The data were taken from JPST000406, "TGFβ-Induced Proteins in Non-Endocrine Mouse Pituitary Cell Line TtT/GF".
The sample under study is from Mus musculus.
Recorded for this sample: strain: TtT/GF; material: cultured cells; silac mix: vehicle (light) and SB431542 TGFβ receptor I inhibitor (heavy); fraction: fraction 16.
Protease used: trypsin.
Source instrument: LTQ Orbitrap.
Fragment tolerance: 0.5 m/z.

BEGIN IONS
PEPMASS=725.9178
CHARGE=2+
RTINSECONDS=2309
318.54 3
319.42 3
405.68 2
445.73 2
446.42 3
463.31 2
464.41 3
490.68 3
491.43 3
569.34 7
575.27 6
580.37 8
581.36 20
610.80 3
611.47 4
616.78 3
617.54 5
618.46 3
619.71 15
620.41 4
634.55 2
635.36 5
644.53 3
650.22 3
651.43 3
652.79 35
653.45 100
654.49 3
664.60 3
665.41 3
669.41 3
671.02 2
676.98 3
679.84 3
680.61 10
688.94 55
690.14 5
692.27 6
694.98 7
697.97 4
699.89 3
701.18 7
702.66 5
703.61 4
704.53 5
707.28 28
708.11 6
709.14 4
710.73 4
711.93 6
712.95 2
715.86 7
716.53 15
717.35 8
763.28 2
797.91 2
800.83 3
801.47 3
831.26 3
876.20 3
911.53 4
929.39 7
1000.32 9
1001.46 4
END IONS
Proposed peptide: IVTHAQLLEQHR[Label:13C(6)]
ID confidence: confident
Modified residues: a heavy SILAC label on R12 | Calculated monoisotopic mass: 1449.8148 Da | Precursor mass error: +4.3 ppm | Explained intensity: 13% | Protein match: Multifunctional protein CAD (Cad, B2RQC6) | Taxon: Mus musculus | Precursor neutral mass: 1449.821 Da
Ion assignments: y4 at 575.27 | y6 at 801.47 | y7 at 929.39 | y8 at 1000.32 | y10^2 at 619.71 | b6 at 650.22 | b7 at 763.28 | parent-18^2 at 716.53 | y8 M+1 at 1001.46